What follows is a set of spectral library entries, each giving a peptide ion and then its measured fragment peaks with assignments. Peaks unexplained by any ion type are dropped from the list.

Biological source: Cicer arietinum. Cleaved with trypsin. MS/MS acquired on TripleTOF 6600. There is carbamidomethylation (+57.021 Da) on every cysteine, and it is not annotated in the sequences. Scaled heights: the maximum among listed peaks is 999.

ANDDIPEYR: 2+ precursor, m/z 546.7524
136.076 | 77 "imm(Y)" / 169.060 | 77 "b2-NH3" / 175.121 | 115 "y1" / 338.188 | 230 "y2" / 399.116 | 115 "b4-NH3" / 416.145 | 77 "b4" / 467.221 | 77 "y3" / 564.275 | 999 "y4" / 677.355 | 307 "y5" / 737.311 | 77 "b7-H2O" /
792.399 | 153 "y6" / 907.419 | 230 "y7"
Probability: 99%